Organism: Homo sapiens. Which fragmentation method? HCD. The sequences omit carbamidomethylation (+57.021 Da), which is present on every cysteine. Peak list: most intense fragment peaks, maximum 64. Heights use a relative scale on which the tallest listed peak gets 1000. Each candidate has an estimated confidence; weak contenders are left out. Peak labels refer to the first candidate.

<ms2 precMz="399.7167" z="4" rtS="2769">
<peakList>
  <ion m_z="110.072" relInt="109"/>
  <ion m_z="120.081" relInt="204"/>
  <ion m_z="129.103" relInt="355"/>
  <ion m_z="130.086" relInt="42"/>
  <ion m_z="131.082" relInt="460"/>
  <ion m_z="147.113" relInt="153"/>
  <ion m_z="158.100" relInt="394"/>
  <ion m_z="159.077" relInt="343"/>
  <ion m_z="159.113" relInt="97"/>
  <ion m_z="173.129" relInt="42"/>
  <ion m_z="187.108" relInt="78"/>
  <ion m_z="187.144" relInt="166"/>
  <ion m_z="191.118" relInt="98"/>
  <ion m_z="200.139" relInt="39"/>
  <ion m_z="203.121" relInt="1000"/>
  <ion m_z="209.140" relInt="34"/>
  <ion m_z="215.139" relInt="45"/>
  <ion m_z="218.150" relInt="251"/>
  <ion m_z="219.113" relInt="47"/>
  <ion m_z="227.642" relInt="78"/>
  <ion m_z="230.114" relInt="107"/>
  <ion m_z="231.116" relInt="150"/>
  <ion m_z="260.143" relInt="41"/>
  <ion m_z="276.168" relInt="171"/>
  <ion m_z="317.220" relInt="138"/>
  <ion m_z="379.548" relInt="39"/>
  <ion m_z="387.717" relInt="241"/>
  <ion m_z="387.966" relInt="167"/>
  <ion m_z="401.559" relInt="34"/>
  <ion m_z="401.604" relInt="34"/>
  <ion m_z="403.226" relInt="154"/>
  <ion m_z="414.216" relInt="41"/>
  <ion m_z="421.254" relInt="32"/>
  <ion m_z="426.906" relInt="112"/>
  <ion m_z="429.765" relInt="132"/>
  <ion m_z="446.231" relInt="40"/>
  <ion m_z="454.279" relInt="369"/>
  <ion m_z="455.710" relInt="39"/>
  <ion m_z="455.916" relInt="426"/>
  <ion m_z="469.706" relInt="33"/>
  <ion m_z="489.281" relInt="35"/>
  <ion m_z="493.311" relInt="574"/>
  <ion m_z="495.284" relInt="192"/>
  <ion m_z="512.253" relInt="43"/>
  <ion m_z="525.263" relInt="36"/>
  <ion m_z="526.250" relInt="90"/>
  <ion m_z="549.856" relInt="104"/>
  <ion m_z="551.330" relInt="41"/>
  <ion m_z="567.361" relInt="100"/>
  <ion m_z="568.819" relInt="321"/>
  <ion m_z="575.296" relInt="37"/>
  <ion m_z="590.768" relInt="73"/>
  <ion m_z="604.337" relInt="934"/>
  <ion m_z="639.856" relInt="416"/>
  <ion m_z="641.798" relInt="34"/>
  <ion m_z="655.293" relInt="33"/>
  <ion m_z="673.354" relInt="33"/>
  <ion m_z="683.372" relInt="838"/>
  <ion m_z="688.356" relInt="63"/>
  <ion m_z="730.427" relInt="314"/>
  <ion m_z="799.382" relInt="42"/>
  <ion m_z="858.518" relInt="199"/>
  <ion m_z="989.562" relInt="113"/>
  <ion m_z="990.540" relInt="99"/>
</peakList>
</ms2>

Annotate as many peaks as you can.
{"730.427": "y6", "858.518": "y7 +K", "429.765": "y7²⁺", "989.562": "y8 +M", "495.284": "y8²⁺", "568.819": "y9²⁺ +F", "379.548": "y9³⁺", "604.337": "y10²⁺ +A", "403.226": "y10³⁺", "639.856": "y11²⁺ +A", "426.906": "y11³⁺", "683.372": "y12²⁺ +S", "455.916": "y12³⁺", "231.116": "b2 +MV", "421.254": "y7-NH3²⁺", "203.121": "a2", "131.082": "internal-SA-CO", "159.077": "internal-SA", "159.113": "internal-VS-CO", "187.108": "internal-VS", "191.118": "internal-AF-CO", "219.113": "internal-AF", "230.114": "internal-SAA", "260.143": "internal-MK", "414.216": "internal-YIH", "110.072": "H immonium", "120.081": "F immonium"}

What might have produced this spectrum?
MVSAAFMKKYIHVA
Confidence: highly likely, 95%